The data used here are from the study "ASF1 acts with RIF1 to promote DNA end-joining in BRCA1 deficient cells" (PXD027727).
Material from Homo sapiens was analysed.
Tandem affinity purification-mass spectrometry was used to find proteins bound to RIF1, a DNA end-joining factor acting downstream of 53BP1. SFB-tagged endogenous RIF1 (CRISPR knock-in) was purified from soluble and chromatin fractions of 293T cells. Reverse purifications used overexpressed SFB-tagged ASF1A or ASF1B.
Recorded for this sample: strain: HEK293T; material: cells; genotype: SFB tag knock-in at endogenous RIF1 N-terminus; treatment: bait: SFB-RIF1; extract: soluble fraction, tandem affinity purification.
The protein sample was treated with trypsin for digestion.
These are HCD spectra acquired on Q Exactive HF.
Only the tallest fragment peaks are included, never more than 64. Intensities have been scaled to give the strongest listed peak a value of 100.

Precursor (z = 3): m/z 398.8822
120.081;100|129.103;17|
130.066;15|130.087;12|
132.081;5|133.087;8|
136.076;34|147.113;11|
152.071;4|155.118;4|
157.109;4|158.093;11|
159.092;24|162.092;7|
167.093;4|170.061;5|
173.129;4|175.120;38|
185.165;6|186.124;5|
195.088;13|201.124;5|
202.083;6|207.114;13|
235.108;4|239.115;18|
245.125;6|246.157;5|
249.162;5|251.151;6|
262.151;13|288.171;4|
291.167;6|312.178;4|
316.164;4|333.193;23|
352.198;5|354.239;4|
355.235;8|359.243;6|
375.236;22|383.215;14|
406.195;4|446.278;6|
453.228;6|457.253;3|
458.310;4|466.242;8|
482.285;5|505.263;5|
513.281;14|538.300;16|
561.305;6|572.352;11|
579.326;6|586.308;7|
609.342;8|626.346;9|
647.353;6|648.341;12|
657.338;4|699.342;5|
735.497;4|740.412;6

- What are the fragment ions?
  y1 +R 175.120
y2 +S 262.151
y3 +L 375.236
y4 +Y 538.300
y5 +A 609.342
b4 457.253
b6 +EA 657.338
y1-H2O 157.109
y1-NH3 158.093
y2-NH3 245.125
immonium Y 136.076
immonium W 159.092

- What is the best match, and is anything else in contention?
  KAAWEAYLSR [high]

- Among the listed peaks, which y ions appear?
  y1, y2, y3, y4 and y5.